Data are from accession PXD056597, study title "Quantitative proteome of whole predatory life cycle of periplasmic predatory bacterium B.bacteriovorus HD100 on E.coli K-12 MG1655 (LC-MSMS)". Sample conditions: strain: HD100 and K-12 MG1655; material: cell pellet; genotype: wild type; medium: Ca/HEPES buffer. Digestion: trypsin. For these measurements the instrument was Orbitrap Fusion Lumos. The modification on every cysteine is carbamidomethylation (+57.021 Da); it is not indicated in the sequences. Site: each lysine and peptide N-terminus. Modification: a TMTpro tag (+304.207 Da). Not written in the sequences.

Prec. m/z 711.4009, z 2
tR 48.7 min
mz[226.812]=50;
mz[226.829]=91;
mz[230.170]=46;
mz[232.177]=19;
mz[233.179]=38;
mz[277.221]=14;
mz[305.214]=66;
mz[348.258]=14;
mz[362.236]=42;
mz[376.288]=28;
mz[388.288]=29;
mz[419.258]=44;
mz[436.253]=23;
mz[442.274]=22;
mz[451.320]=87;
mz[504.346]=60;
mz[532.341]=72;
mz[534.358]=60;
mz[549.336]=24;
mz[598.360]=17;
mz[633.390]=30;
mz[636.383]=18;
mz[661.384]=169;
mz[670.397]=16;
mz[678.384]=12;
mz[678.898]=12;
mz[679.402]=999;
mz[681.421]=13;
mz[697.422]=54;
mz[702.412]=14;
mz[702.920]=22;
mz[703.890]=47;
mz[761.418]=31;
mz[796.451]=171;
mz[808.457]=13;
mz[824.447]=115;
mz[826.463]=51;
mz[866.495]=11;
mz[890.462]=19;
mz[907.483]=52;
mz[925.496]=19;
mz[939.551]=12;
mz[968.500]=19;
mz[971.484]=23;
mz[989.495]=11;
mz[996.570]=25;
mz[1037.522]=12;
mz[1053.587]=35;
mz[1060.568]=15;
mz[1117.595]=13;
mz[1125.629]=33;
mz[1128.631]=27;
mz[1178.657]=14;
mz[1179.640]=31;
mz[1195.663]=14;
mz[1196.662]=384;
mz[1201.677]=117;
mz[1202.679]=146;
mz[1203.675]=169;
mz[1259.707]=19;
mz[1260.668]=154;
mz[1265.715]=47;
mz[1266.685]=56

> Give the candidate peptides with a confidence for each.
GGIEYM(ox)K
Reliability: 99%
Lower-ranked matches: none in contention

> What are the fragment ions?
679.402 -> precursor-CH4SO^2; 796.451 -> a5; 661.384 -> b4; 824.447 -> b5; 451.320 -> y1; 532.341 -> b3; 305.214 -> cleaved tag; 534.358 -> y2-CH4SO; 504.346 -> a3; 697.422 -> y3-CH4SO; 907.483 -> b6-CH4SO; 826.463 -> y4-CH4SO; 419.258 -> b2; 362.236 -> b1; 761.418 -> y3; 633.390 -> a4; 996.570 -> y6-CH4SO; 971.484 -> b6; 890.462 -> y4; 598.360 -> y2; 1060.568 -> y6; 939.551 -> y5-CH4SO

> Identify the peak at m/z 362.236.
m/z 362.236 is identified as b1, representing the first residue (G), charge 1+.